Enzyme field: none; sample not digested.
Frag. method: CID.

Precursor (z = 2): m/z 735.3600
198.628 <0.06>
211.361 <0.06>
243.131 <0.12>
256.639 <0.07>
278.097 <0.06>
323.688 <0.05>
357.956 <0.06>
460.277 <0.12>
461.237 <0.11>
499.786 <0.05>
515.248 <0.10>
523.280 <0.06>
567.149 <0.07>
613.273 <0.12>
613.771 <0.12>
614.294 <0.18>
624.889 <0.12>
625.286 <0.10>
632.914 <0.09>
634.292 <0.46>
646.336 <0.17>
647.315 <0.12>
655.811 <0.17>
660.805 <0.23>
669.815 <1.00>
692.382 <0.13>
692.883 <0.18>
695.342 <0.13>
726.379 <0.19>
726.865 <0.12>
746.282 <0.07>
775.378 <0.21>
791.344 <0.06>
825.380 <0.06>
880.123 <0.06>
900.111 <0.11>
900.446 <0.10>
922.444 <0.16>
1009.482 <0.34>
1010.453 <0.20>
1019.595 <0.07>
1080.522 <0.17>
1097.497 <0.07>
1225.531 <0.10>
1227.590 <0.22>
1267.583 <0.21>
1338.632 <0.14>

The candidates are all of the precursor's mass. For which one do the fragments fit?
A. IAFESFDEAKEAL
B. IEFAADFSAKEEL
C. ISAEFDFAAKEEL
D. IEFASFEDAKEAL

D fits best. A count of matched b and y ions gives 11 for A, 9 for B, 4 for C and 16 for D.

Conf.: very high
Ion assignments:
| m/z | ion |
|---|---|
| 669.815 | b12^2 |
| 634.292 | b11^2 |
| 1009.482 | y9 |
| 660.805 | b12-18^2 |
| 1227.590 | y11 |
| 775.378 | y7 |
| 1267.583 | b11 |
| 1010.453 | b9 |
| 614.294 | y11^2 |
| 1080.522 | y10 |
| 646.336 | y6 |
| 922.444 | y8 |
| 1338.632 | b12 |
| 695.342 | b6 |
| 460.277 | y4 |
| 243.131 | b2 |
| 461.237 | b4 |
| 625.286 | b11-18^2 |